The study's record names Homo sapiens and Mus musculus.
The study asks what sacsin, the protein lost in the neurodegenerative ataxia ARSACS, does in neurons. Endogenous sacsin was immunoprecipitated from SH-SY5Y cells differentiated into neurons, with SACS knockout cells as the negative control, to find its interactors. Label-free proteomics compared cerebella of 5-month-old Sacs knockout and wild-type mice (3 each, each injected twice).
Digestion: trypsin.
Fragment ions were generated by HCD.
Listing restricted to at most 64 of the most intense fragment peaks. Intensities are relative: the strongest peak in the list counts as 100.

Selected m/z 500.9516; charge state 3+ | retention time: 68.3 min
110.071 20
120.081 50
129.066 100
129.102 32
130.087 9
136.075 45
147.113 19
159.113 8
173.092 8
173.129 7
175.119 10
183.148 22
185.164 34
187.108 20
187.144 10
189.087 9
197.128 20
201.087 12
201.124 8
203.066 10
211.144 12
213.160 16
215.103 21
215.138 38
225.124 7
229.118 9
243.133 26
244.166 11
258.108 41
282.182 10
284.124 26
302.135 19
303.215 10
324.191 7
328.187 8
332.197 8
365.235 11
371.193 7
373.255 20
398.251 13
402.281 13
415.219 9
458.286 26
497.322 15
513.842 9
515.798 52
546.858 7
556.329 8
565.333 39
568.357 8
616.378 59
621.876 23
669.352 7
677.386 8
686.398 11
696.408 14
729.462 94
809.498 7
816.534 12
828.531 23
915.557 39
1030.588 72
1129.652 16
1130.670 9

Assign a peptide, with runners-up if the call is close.
EEIVDKTRLIER 0.99

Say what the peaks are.
- y1, 175.119
- y7, 915.557
- y7^2, 458.286
- y8, 1030.588
- y8^2, 515.798
- y9, 1129.652
- y9^2, 565.333
- y10^2, 621.876
- y11^2, 686.398
- y9-H2O^2, 556.329
- y11-H2O^2, 677.386

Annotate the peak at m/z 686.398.
m/z 686.398, ion y11^2, the last 11 residues (EIVDKTRLIER), charge 2+.

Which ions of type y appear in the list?
y1, y7, y8, y9, y10 and y11.